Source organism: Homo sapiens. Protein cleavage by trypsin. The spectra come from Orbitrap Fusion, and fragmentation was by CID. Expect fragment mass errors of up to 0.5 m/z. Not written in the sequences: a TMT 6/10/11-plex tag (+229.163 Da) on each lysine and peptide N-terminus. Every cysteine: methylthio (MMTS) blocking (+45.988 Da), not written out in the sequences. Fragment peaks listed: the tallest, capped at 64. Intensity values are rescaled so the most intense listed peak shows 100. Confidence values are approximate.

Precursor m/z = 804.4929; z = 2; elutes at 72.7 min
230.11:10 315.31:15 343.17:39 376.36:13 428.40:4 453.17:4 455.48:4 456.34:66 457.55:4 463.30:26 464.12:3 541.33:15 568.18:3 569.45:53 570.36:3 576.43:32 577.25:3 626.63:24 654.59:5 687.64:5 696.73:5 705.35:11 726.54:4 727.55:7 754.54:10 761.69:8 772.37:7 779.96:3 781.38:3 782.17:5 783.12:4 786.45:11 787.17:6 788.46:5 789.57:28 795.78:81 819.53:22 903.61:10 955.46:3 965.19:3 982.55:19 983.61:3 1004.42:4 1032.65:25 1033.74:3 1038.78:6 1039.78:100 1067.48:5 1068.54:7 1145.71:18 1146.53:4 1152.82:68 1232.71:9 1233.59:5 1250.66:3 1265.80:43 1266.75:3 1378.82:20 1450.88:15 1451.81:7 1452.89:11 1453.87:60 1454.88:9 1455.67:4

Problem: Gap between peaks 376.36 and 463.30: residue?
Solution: The observed gap, 86.94, agrees with the residue mass of serine (S), 87.03.

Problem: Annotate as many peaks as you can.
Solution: y1 at 376.36 | y2 at 463.30 | y3 at 576.43 | y4 at 705.35 | y5 at 819.53 | y6 at 982.55 | y7 at 1039.78 | y8 at 1152.82 | y9 at 1265.80 | b1 at 343.17 | b2 at 456.34 | b3 at 569.45 | b4 at 626.63 | b5 at 789.57 | b6 at 903.61 | b7 at 1032.65 | b8 at 1145.71 | b9 at 1232.71 | a1 at 315.31 | a2 at 428.40 | a3 at 541.33 | prec-H2O(2+) at 795.78 | y2 isotope at 464.12 | b3 isotope at 570.36 | y3 isotope at 577.25 | y6 isotope at 983.61 | b7 isotope at 1033.74 | b8 isotope at 1146.53 | b9 isotope at 1233.59 | y9 isotope at 1266.75

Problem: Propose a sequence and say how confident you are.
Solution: LLLGYNEISK
Confidence: near certain

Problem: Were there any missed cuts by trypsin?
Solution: There are none.

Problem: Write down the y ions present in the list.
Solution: y1, y2, y3, y4, y5, y6, y7, y8 and y9.

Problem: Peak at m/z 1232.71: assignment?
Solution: m/z 1232.71 is labelled b9, which refers to the first 9 residues (LLLGYNEIS), charge 1+.